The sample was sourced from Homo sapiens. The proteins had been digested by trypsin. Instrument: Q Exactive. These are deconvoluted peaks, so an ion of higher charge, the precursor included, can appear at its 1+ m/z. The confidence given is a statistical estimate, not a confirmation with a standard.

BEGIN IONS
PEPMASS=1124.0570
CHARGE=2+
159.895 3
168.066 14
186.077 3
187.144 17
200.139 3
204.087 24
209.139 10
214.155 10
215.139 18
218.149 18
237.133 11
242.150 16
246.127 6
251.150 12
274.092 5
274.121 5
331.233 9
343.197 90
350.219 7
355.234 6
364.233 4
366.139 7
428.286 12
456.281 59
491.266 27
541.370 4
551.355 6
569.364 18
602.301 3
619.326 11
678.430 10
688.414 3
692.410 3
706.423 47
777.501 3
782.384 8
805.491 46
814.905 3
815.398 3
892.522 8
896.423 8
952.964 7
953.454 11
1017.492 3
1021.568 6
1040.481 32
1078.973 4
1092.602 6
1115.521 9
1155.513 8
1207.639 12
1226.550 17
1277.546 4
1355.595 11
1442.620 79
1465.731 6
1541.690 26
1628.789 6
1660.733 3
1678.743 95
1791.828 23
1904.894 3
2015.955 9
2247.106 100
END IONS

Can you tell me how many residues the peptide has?
It has 20 residues.

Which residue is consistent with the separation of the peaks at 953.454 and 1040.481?
Delta = 87.027; match: serine (S) (residue mass 87.032).

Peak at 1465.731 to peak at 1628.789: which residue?
The gap is 163.058, which matches tyrosine (Y), residue mass 163.063.

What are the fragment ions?
y2 +AK 218.149, y3 +I 331.233, y4 +C[Carbamidomethyl] 491.266, y5 +Q 619.326, y6 +Y 782.384, y7 +N 896.423, y8 +G 953.454, y9 +S 1040.481, y10 +D 1155.513, y11 +A 1226.550, y12 +E 1355.595, y13 +S 1442.620, y14 +V 1541.690, y15 +H 1678.743, y16 +I 1791.828, y17 +I 1904.894, y17++ 952.964, b2 +TL 215.139, b3 +Q 343.197, b4 +I 456.281, b5 +I 569.364, b6 +H 706.423, b7 +V 805.491, b8 +S 892.522, b9 +E 1021.568, b10 +A 1092.602, b11 +D 1207.639, b14 +SGN 1465.731, b15 +Y 1628.789, b15++ 814.905, y2-H2O 200.139, y5-NH3 602.301, y15-H2O 1660.733, y18-NH3 2015.955, b5-H2O 551.355, b6-H2O 688.414, a2 187.144, a4 428.286, a5 541.370, a6 678.430, a7 777.501, prec 2247.106, int. HV-CO 209.139, int. LQ-CO 214.155, int. HV 237.133, int. LQ 242.150, int. C[Carbamidomethyl]I-CO 246.127, int. IH 251.150, int. C[Carbamidomethyl]I 274.121, int. IHV 350.219, int. LQI 355.234, int. IIH 364.233

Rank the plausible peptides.
TLQIIHVSEADSGNYQC[Carbamidomethyl]IAK, probability 99%

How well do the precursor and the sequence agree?
Expected m/z 1124.0573; deviation -0.3 ppm.

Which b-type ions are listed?
b2, b3, b4, b5, b6, b7, b8, b9, b10, b11, b14 and b15.